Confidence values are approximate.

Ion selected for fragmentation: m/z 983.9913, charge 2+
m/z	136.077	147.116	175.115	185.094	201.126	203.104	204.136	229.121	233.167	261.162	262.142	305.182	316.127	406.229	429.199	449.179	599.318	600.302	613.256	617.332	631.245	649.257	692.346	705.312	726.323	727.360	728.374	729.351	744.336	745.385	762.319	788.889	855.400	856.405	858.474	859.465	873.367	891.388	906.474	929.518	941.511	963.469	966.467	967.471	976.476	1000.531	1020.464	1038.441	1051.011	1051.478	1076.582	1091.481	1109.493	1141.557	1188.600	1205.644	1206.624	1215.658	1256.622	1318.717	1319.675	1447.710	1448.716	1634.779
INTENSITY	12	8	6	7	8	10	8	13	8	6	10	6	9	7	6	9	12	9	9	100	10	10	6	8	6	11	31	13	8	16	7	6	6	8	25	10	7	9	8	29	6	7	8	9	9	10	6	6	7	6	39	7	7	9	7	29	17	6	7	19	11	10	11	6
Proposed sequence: TTMDAELEFAIQPNTTGK
Confidence in the match: 99%
Molecular formula: C84H135N21O31S; Calculated monoisotopic mass: 1965.9354 Da; Matched intensity: 62%; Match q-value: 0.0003; Specificity: one end was not made by the enzyme
Marked peaks: y1 147.116; b2-H2O 185.094; b2 203.104; y2 204.136; y3 305.182; y4 406.229; internal DAEL 429.199; b4 449.179; y6-H2O 599.318; y6-NH3 600.302; y6 617.332; b6-H2O 631.245; b6 649.257; y7-NH3 728.374; b7-H2O 744.336; y7 745.385; y8 858.474; b8-H2O 873.367; b8 891.388; y9 929.518; b9-H2O 1020.464; b9 1038.441; y10 1076.582; b10-H2O 1091.481; b10 1109.493; y11-NH3 1188.600; y11 1205.644; y12 1318.717; b13 1447.710; b13 isotope 1448.716

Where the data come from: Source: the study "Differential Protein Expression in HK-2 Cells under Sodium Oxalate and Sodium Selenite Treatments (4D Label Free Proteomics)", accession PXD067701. The biological material was derived from Homo sapiens. Sample conditions: strain: HK-2; material: cells. Protein cleavage by trypsin. MS2 spectra: HCD, acquired on Q Exactive.